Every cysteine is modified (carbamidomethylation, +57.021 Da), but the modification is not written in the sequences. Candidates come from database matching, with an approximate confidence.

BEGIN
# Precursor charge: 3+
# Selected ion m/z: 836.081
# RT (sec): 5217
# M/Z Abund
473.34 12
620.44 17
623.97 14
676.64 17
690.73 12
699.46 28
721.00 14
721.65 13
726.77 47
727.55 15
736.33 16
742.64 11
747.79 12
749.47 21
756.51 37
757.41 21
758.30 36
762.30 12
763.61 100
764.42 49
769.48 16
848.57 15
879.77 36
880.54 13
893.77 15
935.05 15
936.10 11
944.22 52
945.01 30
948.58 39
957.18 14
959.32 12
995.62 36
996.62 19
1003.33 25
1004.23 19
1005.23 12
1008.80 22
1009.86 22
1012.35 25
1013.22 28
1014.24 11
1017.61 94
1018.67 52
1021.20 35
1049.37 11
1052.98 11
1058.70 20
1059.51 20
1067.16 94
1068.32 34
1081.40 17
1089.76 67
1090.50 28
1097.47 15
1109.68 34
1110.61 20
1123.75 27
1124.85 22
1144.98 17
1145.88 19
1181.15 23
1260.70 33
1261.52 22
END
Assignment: SIQHQQNFNYHNFVEFVINK
Chance of being right: 0.99
Could also be: nothing close
Mods: none | Bond coverage: 13 of 19 | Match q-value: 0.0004 | Protein: Methionine adenosyltransferase (metK, Q600K5) | Location: 180-199 | Specificity: one end was not made by the enzyme
Peak labels:
- y4, 473.34
- y5, 620.44
- y6, 749.47
- y7, 848.57
- y8, 995.62
- y9, 1109.68
- y10²⁺, 623.97
- y15²⁺, 957.18
- y16²⁺, 1021.20
- y17²⁺, 1089.76
- y17³⁺, 726.77
- b9, 1097.47
- b10, 1260.70
- b11²⁺, 699.46
- b12²⁺, 756.51
- b14²⁺, 879.77
- b15²⁺, 944.22
- b16²⁺, 1017.61
- b17²⁺, 1067.16
- b18²⁺, 1123.75
- y8 13C, 996.62
- y9 13C, 1110.61
- b10 13C, 1261.52

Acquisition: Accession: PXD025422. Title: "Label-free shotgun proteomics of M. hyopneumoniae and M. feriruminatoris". Organisms in this study: Mesomycoplasma hyopneumoniae 232 and Mycoplasma feriruminatoris. The sample: strain: 232; material: cells; medium: Hayflick medium without glucose with 0.5% sodium pyruvate; time: 48 h growth. The proteins underwent trypsin digestion. Instrument: LTQ Orbitrap Velos, CID. Fragment masses are of low resolution, good to about 0.5 m/z.